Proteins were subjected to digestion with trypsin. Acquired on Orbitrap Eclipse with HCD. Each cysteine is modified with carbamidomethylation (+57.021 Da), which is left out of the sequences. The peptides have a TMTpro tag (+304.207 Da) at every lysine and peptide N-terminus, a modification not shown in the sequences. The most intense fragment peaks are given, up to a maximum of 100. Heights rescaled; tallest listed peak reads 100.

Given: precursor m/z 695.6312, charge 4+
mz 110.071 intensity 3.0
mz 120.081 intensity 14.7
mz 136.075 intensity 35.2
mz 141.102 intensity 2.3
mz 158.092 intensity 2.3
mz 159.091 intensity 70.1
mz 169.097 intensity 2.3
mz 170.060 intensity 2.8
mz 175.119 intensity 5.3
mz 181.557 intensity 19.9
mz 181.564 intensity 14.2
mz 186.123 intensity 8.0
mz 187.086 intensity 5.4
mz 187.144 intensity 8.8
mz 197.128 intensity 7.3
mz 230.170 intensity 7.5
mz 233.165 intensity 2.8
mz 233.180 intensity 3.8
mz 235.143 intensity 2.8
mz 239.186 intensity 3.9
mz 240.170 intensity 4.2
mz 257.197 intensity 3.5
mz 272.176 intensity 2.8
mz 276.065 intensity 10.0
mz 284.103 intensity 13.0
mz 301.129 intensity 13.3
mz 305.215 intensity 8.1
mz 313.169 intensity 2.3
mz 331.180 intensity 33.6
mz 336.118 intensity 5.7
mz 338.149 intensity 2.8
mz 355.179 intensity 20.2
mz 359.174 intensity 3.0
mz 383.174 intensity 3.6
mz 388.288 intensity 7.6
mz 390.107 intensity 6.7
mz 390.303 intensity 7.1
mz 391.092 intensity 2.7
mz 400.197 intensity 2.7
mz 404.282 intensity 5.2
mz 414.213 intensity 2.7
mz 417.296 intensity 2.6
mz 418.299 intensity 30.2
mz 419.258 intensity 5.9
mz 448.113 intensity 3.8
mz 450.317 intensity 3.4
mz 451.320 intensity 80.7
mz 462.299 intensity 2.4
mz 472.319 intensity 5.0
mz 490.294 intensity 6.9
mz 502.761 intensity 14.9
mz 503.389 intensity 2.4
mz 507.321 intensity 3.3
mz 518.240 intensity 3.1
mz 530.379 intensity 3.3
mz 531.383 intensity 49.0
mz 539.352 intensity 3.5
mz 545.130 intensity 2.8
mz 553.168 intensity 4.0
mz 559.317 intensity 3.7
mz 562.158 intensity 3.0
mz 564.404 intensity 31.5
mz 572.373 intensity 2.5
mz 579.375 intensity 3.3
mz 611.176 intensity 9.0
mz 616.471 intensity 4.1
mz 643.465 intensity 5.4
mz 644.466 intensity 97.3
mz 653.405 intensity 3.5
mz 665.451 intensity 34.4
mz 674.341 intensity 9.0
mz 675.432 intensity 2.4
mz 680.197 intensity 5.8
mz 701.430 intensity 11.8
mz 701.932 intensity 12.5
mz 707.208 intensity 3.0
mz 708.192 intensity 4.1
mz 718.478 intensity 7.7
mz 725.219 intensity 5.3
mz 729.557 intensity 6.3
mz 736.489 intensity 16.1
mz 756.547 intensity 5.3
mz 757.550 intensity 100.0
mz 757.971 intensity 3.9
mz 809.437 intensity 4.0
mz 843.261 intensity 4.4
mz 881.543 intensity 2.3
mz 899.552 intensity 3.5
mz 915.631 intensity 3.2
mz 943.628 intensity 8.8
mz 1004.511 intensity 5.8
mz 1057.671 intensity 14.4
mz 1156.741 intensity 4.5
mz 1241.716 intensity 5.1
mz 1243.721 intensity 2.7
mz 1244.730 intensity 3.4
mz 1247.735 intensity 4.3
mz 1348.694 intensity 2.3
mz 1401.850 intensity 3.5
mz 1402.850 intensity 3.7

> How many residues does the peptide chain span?
Residues: 18.

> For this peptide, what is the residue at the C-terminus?
The residue is lysine (K).

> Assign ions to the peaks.
451.320: y1 +K, 564.404: y2 +L, 665.451: y3 +T, 736.489: y4 +A, 899.552: y5 +Y, 418.299: b1 +L, 531.383: b2 +I, 644.466: b3 +L, 757.550: b4 +L, 943.628: b5 +W, 1057.671: b6 +N, 1156.741: b7 +V, 718.478: y4-H2O, 881.543: y5-H2O, 390.303: a1, 503.389: a2, 616.471: a3, 729.557: a4, 915.631: a5, 276.065: int. DC, 301.129: int. WN, 336.118: int. YGD, 390.107: int. CDN, 391.092: int. DCD, 400.197: int. WNV, 414.213: int. LWN, 448.113: int. GDCD, 553.168: int. CDNY, 136.075: imm(Y), 159.091: imm(W), 305.215: intact tag

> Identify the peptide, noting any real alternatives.
LILLWNVYGDCDNYATLK
Certainty: 0.99
Next best: none close